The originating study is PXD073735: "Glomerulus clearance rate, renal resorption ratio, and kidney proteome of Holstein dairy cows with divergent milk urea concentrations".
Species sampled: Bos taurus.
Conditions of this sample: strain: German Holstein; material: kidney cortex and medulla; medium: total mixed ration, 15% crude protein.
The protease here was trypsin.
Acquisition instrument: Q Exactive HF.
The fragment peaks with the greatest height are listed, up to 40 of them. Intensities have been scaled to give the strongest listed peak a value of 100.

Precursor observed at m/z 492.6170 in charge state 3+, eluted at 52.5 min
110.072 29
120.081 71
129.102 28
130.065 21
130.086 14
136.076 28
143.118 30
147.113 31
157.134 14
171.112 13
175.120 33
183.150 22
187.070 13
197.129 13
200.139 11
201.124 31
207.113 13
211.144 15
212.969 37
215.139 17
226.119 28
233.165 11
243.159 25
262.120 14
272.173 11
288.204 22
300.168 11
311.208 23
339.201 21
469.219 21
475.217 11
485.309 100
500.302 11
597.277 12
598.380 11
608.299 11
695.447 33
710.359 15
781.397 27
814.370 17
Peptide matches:
1) LW(+31.99)HLQAPLPAGIK, 35%
2) another sequence or form, 65%
Marked peaks: 110.072 H immonium, 129.102 y1-H2O, 130.086 y1-NH3, 147.113 y1, 226.119 internal PAG, 243.159 y5²⁺, 339.201 internal LPAG, 469.219 b3, 485.309 y5, 597.277 internal W(+31.99)HLQ, 695.447 y7, 710.359 b5, 781.397 b6